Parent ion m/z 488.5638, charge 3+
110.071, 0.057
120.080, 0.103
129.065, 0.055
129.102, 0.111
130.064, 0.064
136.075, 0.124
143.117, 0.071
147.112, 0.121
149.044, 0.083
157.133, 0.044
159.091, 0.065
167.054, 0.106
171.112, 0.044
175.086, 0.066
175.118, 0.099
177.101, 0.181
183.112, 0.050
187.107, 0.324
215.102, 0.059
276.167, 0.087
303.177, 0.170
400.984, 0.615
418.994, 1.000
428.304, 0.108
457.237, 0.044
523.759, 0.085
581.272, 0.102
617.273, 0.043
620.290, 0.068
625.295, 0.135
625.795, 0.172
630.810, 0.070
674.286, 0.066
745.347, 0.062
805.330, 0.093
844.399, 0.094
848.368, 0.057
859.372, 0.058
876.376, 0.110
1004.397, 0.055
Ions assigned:
m/z 147.112: y1
m/z 625.295: y11^2
m/z 215.102: b2
m/z 129.102: y1-18
m/z 523.759: y9-17^2
m/z 581.272: y10-17^2
m/z 187.107: a2
m/z 159.091: immonium W
m/z 625.795: y11^2 isotope
Putative peptide: DVADRDSESGWVK
Confidence: weak
Measured neutral mass: 1462.670 Da

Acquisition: The sample under study is from Arabidopsis thaliana. Sample details: genotype: PRR9:PRR9-GFP transgenic; material: seedlings; treatment: blue light 40 µmol m-2 s-1; time: 5 h blue light from ZT0 (ZT5); medium: MS medium with 3% sucrose; extract: GFP-Trap immunoprecipitation of PRR9-GFP, on-bead trypsin digest. The protease here was trypsin. Instrument: Orbitrap Fusion Lumos, HCD.